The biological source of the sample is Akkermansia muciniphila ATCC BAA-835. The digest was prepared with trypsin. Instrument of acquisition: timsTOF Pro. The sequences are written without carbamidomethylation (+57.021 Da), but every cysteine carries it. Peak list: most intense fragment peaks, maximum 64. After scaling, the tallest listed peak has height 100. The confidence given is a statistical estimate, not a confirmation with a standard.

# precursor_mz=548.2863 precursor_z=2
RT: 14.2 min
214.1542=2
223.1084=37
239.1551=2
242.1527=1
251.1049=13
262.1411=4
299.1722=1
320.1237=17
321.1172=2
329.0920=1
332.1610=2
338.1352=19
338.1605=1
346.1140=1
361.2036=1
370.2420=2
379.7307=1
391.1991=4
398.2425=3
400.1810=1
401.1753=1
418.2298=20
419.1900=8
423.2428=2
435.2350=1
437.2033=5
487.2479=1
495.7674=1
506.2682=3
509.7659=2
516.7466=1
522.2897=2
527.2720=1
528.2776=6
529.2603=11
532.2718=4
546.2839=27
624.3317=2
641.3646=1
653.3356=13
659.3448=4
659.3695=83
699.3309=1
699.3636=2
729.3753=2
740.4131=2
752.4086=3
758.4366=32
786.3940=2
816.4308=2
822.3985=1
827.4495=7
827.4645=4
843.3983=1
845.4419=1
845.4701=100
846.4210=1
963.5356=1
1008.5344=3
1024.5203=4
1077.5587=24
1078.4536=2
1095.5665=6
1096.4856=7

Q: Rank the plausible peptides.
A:
#1 SYSVLQGVDK | secure, 99%

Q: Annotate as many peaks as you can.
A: y2 262.14; y3 361.20; y4 418.23; y5 546.28; y6 659.37; y7 758.44; y7²⁺ 379.73; y8 845.47; y8²⁺ 423.24; y9 1008.53; b2 251.10; b3 338.14; b4 437.20; y5-H2O 528.28; y5-NH3 529.26; y6-H2O 641.36; y8-H2O 827.46; y9-H2O²⁺ 495.77; b3-H2O 320.12; b4-H2O 419.19; b5-H2O 532.27; b8-H2O 816.43; a2 223.11; parent 1095.57; int. LQG 299.17; int. VLQG 398.24; int. QGVD 400.18

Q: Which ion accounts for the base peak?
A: m/z 845.4701: y8, the last 8 residues (SVLQGVDK), charge 1+.

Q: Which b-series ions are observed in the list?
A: b2, b3 and b4.

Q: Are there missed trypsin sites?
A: None were missed.

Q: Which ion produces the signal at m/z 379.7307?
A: The peak at m/z 379.7307 is y7²⁺: the last 7 residues (VLQGVDK), charge 2+.